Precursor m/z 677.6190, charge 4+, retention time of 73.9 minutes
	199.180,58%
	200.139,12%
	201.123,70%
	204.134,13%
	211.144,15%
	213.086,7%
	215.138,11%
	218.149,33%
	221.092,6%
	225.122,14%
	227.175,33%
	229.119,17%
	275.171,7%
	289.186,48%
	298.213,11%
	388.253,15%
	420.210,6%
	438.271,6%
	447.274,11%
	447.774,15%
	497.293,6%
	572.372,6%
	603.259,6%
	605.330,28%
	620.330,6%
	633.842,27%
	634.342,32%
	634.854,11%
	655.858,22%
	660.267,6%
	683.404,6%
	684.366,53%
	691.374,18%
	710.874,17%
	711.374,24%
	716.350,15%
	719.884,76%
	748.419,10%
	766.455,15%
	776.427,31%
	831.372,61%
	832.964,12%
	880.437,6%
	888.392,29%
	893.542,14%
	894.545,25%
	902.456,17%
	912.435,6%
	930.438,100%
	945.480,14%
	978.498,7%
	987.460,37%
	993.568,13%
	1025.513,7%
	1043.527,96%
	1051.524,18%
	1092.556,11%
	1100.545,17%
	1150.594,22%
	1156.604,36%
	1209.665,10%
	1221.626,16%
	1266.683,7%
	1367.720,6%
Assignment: KETEDLDVIIIATGSEVQH(+57.02)ALVAAK, 90%
Elemental formula: C118H199N31O41; Matched intensity: 69%; Backbone bonds with an ion: 16 of 24; Measured neutral mass: 2706.447 Da
Fragment ions:
y2	218.15
y3	289.19
y4	388.25
y6	572.37
y7	766.46
y9++	497.29
y11	1209.67
y11++	605.33
y12	1266.68
y12++	633.84
y13	1367.72
y13++	684.37
y14++	719.88
y15++	776.43
y16++	832.96
b5	603.26
b6	716.35
b7	831.37
b8	930.44
b9	1043.53
b10	1156.60
y2-H2O	200.14
y2-NH3	201.12
y14-H2O++	710.87
y14-NH3++	711.37
b8-H2O	912.44
b9-H2O	1025.51
int II-CO	199.18
int II	227.18
int DL	229.12
int IIA	298.21
y12++ M+1	634.34

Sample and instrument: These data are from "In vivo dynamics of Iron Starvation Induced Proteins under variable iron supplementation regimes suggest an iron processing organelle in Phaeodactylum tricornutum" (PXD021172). This sample is of Phaeodactylum tricornutum origin. Sample details: material: cells. Digested with trypsin. The instrument used was Q Exactive Plus.